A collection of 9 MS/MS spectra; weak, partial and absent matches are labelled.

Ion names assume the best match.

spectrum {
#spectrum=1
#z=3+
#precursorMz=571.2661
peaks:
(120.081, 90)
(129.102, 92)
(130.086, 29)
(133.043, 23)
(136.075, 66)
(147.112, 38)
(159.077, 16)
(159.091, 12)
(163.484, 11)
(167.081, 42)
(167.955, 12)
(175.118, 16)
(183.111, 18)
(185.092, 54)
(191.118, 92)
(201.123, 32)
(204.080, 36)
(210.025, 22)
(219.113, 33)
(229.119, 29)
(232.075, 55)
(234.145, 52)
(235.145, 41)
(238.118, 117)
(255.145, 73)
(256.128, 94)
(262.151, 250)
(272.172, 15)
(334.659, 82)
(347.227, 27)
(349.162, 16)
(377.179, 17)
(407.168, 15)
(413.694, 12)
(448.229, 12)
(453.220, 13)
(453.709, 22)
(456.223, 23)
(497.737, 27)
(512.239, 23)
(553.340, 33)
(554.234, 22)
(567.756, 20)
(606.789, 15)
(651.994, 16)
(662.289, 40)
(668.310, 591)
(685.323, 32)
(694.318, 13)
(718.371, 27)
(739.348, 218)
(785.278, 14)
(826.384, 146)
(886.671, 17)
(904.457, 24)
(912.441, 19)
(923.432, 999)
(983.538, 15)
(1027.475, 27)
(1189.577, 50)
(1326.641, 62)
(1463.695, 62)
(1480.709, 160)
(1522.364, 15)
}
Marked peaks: 147.11 -> y1 +K | 347.23 -> y3 +VT | 739.35 -> y6 +YDN | 826.38 -> y7 +S | 413.69 -> y7++ | 129.10 -> y1-H2O | 130.09 -> y1-NH3 | 567.76 -> y10-NH3++ | 120.08 -> imm(F) | 136.08 -> imm(Y)
Peptide: SFYYIPDSYDNVTK (85%)
Monoisotopic mass: 1710.7777 Da
Matched intensity: 17%
Backbone bonds with an ion: 4 of 13
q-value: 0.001
Protein: YD repeat protein (Fjoh_0606, A5FMC0)
Protein positions: 1466-1479

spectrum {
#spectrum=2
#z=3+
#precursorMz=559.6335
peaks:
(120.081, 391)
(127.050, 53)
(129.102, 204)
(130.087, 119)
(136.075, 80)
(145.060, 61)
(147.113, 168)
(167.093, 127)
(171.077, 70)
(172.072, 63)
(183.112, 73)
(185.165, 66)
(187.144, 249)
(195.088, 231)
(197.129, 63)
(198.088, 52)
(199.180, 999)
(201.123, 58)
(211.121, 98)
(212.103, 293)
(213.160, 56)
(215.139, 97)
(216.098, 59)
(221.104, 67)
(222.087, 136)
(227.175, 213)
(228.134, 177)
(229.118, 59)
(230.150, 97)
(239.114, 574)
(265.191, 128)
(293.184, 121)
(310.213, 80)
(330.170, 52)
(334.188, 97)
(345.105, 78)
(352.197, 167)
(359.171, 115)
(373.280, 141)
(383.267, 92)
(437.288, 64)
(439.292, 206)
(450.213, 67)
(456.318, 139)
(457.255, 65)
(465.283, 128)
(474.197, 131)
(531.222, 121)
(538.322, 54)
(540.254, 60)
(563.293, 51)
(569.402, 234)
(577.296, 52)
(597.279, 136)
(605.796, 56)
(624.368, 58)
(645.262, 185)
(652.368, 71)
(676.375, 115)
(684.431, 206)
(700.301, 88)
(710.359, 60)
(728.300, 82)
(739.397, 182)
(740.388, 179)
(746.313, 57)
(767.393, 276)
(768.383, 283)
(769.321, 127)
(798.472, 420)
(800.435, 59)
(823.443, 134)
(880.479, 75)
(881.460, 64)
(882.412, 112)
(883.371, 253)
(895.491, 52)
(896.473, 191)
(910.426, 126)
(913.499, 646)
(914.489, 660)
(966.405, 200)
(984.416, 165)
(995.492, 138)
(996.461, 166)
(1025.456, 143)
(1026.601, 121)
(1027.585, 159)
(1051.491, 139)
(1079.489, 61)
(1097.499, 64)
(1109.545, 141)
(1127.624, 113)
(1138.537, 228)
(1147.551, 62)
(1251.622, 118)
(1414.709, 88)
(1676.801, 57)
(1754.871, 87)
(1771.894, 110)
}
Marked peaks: 910.43 -> y7 | 1025.46 -> y8 +D | 1138.54 -> y9 +L | 1251.62 -> y10 +I | 228.13 -> b2 +LN | 120.08 -> imm(F)
Peptide: LNVVILDFDDEKTR (90%)
Monoisotopic mass: 1675.8781 Da
Matched intensity: 8%
Backbone bonds with an ion: 5 of 13
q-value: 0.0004

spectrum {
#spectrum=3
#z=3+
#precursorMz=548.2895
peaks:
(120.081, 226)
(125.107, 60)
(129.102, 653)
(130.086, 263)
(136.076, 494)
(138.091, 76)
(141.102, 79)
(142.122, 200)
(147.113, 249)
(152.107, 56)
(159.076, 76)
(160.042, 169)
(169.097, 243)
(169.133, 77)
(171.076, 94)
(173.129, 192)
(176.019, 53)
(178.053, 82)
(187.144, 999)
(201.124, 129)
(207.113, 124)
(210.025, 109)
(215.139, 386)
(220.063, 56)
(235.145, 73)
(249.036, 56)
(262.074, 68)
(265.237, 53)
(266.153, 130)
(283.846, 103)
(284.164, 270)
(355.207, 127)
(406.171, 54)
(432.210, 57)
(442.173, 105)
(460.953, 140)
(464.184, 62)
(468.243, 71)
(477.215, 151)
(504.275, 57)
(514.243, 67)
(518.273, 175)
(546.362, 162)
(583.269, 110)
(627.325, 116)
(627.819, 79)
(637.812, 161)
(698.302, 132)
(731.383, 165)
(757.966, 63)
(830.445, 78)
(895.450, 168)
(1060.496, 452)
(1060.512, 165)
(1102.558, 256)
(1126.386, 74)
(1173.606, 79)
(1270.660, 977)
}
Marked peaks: 147.11 -> y1 +K | 355.21 -> y3 +AH | 518.27 -> y4 +Y | 731.38 -> y6 +NV | 830.45 -> y7 +V | 1102.56 -> y10 +GTN | 1173.61 -> y11 +A | 1270.66 -> y12 +P | 215.14 -> b2 +LT | 129.10 -> y1-H2O | 130.09 -> y1-NH3 | 627.33 -> y12-NH3++ | 284.16 -> b3-H2O | 895.45 -> b10-NH3 | 187.14 -> a2 | 141.10 -> int AP-CO | 159.08 -> int SA | 169.10 -> int AP | 136.08 -> imm(Y)
Peptide: LTSAPAGTNVNVYAHK (99%)
Monoisotopic mass: 1641.8475 Da
Matched intensity: 57%
Backbone bonds with an ion: 9 of 15
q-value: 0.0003
Protein: PKD domain containing protein (Fjoh_0604, A5FMD4)
Protein positions: 740-755

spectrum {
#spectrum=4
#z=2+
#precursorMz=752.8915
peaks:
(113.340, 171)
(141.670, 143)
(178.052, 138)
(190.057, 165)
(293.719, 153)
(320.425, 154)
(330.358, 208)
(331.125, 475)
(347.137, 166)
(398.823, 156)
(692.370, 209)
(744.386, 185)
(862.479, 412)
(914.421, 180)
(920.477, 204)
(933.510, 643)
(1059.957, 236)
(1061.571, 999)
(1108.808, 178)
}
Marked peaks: 692.37 -> y5 | 862.48 -> y7 +GL | 933.51 -> y8 +A | 1061.57 -> y9 +Q | 331.13 -> b3 +ESN | 744.39 -> prec-NH3++
Peptide: ESNIQAGLYEKPR (90%)
Monoisotopic mass: 1503.7682 Da
Matched intensity: 56%
Backbone bonds with an ion: 5 of 12
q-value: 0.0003
Protein: Uncharacterized protein (SAMN05444388_105184, A0A1M5NZY9)
Protein positions: 210-222

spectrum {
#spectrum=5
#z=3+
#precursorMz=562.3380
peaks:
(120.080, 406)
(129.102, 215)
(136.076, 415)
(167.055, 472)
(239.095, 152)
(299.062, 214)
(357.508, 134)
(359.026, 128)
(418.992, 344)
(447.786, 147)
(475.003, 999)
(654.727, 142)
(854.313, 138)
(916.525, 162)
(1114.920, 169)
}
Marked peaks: 916.53 -> y8 | 136.08 -> imm(Y)
Peptide: SIKEVVIPTAYIVPR (60%)

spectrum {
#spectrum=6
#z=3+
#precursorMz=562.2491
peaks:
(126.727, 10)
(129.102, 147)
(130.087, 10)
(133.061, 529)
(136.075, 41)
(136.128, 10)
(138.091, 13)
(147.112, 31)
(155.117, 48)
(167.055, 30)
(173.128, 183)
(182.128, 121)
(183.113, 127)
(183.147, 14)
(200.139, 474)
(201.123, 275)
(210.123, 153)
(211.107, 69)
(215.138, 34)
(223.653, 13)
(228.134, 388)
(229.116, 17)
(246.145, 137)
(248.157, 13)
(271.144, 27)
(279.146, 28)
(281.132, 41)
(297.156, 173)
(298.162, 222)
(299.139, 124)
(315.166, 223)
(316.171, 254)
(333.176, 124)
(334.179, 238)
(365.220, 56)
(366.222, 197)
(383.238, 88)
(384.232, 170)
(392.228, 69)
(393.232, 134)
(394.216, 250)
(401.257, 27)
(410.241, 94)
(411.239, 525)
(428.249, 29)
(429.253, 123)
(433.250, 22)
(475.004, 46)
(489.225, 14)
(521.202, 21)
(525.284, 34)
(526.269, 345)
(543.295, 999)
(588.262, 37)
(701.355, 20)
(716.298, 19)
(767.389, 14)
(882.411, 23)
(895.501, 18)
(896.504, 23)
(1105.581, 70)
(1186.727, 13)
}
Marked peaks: 147.11 -> y1 +K | 333.18 -> y3 +DA | 281.13 -> y5++ +NN | 129.10 -> y1-H2O | 130.09 -> y1-NH3 | 200.14 -> y2-H2O | 201.12 -> y2-NH3 | 315.17 -> y3-H2O | 136.08 -> imm(Y)
Peptide: YTESISEGEQNNDAK (60%)

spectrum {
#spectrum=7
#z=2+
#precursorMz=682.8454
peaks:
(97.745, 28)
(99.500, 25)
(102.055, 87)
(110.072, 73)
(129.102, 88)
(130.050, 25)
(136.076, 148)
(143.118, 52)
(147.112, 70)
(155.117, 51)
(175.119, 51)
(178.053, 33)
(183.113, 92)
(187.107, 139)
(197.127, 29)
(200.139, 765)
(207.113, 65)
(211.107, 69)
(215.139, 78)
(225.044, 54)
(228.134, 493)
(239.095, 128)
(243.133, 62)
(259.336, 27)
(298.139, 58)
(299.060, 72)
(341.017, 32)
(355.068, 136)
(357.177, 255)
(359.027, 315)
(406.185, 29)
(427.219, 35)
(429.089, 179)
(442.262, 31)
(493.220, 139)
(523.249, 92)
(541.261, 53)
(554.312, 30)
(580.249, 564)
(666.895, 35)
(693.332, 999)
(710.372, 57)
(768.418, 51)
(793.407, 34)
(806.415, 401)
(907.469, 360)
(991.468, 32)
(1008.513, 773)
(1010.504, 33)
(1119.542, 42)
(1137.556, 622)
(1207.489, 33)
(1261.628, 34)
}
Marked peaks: 175.12 -> y1 +R | 406.19 -> y3 +C[+57.0215]A | 493.22 -> y4 +S | 580.25 -> y5 +S | 693.33 -> y6 +L | 806.42 -> y7 +I | 907.47 -> y8 +T | 1008.51 -> y9 +T | 1137.56 -> y10 +E | 228.13 -> b2 +NL | 357.18 -> b3 +E | 1119.54 -> b10 | 211.11 -> b2-NH3 | 541.26 -> b5-H2O | 768.42 -> b7-NH3 | 200.14 -> a2 | 197.13 -> int TI-H2O | 215.14 -> int TI | 243.13 -> int LE | 102.06 -> imm(E)
Peptide: NLETTILSSC[+57.0215]AR (99%)
Monoisotopic mass: 1363.6766 Da
Matched intensity: 72%
Backbone bonds with an ion: 10 of 11
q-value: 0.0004
Protein: DUF4861 domain-containing protein (Fjoh_3122, A5FF84)
Protein positions: 256-267

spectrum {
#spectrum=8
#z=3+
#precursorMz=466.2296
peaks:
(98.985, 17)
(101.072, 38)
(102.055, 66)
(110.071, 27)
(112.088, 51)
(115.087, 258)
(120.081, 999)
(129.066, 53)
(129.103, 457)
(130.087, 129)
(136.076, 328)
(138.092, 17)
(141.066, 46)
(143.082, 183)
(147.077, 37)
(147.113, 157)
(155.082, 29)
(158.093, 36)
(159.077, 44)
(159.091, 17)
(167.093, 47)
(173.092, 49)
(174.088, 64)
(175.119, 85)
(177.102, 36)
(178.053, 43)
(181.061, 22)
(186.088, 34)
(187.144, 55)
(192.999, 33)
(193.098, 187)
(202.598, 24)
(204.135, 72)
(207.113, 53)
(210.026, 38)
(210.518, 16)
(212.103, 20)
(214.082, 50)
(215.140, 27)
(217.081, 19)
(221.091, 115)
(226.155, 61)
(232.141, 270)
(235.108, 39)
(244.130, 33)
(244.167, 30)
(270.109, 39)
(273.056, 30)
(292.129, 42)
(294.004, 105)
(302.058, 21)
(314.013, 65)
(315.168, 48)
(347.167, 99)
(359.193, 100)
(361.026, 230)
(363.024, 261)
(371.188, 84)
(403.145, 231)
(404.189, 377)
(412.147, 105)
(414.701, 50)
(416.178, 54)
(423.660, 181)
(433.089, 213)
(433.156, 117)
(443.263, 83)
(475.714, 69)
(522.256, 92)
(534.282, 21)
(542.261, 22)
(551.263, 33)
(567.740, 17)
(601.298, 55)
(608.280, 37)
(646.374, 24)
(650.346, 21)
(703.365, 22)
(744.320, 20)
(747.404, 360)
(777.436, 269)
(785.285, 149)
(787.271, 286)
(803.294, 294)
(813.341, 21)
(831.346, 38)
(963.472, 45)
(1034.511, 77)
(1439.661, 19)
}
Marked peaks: 147.11 -> y1 +K | 359.19 -> y3 +PD | 522.26 -> y4 +Y | 650.35 -> y5 +K | 747.40 -> y6 +P | 963.47 -> y8 +TD | 1034.51 -> y9 +A | 143.08 -> b2 +AA | 129.10 -> y1-H2O | 130.09 -> y1-NH3 | 244.13 -> y2-H2O | 115.09 -> a2 | 136.08 -> imm(Y)
Peptide: AAGYATDPKYPDK (99%)
Monoisotopic mass: 1395.6670 Da
Matched intensity: 25%
Backbone bonds with an ion: 8 of 12
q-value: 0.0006

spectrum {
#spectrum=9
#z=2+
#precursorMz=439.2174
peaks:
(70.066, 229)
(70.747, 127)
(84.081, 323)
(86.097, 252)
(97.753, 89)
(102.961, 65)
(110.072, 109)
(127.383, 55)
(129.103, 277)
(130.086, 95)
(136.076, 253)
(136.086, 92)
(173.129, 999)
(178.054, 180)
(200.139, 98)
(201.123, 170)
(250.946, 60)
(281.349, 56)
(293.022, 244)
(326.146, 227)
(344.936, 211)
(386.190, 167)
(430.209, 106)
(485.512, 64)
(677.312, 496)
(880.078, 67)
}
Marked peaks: 677.31 -> y6 | 201.12 -> b2 +SI | 129.10 -> y1-H2O | 130.09 -> y1-NH3 | 173.13 -> a2 | 430.21 -> prec-H2O++ | 84.08 -> imm(K-NH3) | 86.10 -> imm(L/I)
Peptide: SIGQEESK (60%)

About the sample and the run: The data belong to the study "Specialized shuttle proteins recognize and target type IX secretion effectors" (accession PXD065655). This one is from Flavobacterium johnsoniae. Protease: trypsin. Acquired on Q Exactive Plus. Processing: isotope clusters collapsed and converted to charge 1; other peaks left as measured.